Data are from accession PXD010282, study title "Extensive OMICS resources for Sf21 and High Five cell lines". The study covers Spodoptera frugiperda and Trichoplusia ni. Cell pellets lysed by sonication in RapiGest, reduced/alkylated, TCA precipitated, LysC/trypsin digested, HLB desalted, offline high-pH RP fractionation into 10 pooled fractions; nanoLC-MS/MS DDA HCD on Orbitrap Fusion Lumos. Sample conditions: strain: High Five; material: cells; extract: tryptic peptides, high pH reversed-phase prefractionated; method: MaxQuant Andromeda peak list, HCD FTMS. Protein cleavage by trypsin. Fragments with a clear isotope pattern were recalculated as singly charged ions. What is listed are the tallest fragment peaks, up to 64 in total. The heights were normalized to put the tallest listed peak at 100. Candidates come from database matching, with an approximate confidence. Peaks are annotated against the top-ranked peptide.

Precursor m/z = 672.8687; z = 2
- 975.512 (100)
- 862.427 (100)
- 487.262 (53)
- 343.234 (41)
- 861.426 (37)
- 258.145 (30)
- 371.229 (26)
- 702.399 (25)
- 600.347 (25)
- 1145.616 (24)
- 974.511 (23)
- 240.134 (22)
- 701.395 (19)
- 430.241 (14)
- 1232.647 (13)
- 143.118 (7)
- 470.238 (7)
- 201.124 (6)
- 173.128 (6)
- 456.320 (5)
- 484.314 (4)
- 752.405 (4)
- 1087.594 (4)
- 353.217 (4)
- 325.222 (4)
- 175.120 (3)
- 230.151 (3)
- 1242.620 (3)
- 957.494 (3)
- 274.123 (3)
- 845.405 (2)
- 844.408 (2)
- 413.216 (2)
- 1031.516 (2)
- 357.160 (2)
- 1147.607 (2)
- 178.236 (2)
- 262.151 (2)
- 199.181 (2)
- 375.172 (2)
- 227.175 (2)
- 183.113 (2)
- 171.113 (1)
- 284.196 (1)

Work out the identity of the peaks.
y5 at 487.262, a4 at 343.234, y8 at 861.426, b3 at 258.145, b4 at 371.229, y6 at 600.347, y9 at 974.511, b3-H2O at 240.134, y7 at 701.395, y4 at 430.241, int. GI-CO at 143.118, y5-NH3 at 470.238, b2 at 201.124, a2 at 173.128, a5 at 456.320, b5 at 484.314, y10 at 1087.594, b4-H2O at 353.217, y1 at 175.120, a3 at 230.151, int. IC(+57.02) at 274.123, y4-NH3 at 413.216, int. IC(+57.02)T-H2O at 357.160, y2 at 262.151, int. II-CO at 199.181, int. IC(+57.02)T at 375.172, int. II at 227.175, b2-H2O at 183.113, int. GI at 171.113, int. GII at 284.196

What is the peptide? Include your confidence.
1. LSGIIC(+57.02)TIGPASR [very high]